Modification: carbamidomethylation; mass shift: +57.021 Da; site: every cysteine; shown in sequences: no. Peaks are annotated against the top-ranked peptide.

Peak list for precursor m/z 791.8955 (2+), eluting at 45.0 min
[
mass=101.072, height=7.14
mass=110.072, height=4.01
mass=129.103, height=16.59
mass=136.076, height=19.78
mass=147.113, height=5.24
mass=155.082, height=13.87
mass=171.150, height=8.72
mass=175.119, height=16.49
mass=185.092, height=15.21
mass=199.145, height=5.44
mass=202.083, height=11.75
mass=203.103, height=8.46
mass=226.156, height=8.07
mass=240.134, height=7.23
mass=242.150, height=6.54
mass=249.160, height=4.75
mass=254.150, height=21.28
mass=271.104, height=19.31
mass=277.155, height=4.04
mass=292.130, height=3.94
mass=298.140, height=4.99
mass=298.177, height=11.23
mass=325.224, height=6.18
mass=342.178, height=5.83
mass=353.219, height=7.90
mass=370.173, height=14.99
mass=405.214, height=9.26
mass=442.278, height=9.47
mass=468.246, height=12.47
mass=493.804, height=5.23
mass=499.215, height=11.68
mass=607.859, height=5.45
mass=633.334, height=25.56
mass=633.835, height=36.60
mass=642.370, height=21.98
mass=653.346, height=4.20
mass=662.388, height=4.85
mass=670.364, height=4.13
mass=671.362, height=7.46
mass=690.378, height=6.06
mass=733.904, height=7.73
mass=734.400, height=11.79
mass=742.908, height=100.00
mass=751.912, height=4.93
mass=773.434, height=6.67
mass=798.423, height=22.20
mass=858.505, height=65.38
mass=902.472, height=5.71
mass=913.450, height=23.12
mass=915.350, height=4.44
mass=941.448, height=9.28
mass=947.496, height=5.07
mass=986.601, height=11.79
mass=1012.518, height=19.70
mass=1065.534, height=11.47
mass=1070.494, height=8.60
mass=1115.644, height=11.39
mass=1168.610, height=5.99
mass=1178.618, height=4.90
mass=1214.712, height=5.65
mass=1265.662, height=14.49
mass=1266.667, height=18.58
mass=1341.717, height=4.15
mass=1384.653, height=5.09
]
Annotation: 175.119 (y1), 653.346 (y5), 941.448 (y8), 1070.494 (y9), 1384.653 (y12), 199.145 (b2), 171.150 (a2), 136.076 (imm. Y)
Candidate: VVSNLESNSPYAFR 90%
Molecular formula: C70H107N19O23
Precursor error: -1.4 ppm
Backbone bonds with an ion: 5 of 13
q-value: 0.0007
Taxon: Mus musculus
Measured neutral mass: 1581.776 Da
Residues whose order the peaks leave open: S3-L5, S7-S9, P10-F13

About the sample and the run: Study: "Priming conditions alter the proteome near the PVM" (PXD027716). The material is from Mus musculus. Experimental condition: strain: T. gondii ME49 expressing GFP and luciferase; material: bone marrow-derived dendritic cells; treatment: Toxoplasma gondii infection; time: 2 h post-infection. Digestion protease: trypsin. The spectra come from Q Exactive HF, and fragmentation was by HCD.